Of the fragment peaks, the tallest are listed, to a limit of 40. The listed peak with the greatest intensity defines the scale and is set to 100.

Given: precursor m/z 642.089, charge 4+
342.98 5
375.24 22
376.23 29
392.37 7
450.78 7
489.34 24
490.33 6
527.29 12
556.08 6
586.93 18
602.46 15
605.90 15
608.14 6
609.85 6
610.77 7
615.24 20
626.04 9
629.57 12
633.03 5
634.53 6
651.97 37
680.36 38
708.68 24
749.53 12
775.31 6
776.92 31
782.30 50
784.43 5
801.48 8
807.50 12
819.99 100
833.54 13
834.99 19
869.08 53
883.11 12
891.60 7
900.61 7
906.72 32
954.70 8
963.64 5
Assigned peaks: y(5) at 527.29 | y(17)+++ at 556.08 | b(4) at 615.24 | y(16)++ at 776.92 | b(6) at 801.48 | y(17)++ at 833.54 | b(15)++ at 834.99 | y(18)++ at 883.11 | b(16)++ at 891.60 | b(7) at 900.61 | b(18)-H2O++ at 954.70 | b(18)++ at 963.64
Peptide candidates:
- (+229.16)-NGTISVVLGGDHSMAIGSISGHAR	0.90
Modifications: a TMT 6/10/11-plex tag on the N-terminus
Molecular formula: C105[13C]4H182N33[15N]O35S
Theoretical neutral mass: 2564.3332 Da
Backbone bonds with an ion: 8 of 23
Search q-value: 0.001
Measured neutral mass: 2564.327 Da
Order not fixed by the main ion series: N1-I4, S5-V6, G9-A15, G17-S18, S20-R24

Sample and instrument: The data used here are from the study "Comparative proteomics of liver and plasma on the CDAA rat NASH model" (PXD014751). The sample material stems from Rattus norvegicus. Sample conditions: strain: Han Wistar (RjHan:WI); time: 12 weeks on diet; diet: CDAA and CSAA animals mixed in one TMT plex. Protease: trypsin. Acquisition: CID on Orbitrap Fusion Lumos. Fragments were measured at unit resolution, so match them within 0.5 m/z.